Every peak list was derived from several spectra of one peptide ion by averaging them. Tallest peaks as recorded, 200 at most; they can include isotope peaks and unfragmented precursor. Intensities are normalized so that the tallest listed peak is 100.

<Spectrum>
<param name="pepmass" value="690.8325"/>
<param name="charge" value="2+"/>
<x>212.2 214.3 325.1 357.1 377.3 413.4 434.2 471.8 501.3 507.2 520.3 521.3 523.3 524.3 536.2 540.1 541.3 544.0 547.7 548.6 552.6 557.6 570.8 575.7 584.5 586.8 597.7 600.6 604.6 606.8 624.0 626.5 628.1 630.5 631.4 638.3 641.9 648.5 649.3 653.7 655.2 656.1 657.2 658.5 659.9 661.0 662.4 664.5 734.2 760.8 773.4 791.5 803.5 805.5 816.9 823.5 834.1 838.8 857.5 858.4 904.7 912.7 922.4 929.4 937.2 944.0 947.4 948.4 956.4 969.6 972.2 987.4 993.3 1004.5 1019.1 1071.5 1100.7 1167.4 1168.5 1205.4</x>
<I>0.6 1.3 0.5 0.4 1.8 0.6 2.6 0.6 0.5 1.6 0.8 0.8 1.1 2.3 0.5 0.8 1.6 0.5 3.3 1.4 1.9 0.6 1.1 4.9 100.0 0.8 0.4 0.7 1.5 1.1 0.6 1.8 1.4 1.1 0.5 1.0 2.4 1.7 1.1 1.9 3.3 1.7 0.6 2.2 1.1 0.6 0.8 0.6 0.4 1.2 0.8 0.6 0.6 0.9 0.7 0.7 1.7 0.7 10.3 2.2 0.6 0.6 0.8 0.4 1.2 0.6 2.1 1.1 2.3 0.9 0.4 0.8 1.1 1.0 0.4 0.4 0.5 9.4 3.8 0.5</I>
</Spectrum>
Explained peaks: 434.2: y4 | 524.3: b5 | 584.5: y10^2+ | 857.5: y7 | 858.4: y7 M+1 | 947.4: b8 | 948.4: b8 M+1 | 956.4: y8 | 1167.4: y10 | 1168.5: y10 M+1
Top candidate: VNPNVYM(+15.99)IGSDR (confident, 99%)
Chemical formula: C58H93N17O20S | Theoretical neutral mass: 1379.6503 Da | Protein: tRNA (carboxymethyluridine(34)-5-O)-methyltransferase (trm9, Q10224) | Species: Schizosaccharomyces pombe

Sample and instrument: Sample species: Schizosaccharomyces pombe. Note that fragmentation was by CID. MS2 resolution: low (0.5 m/z tolerance).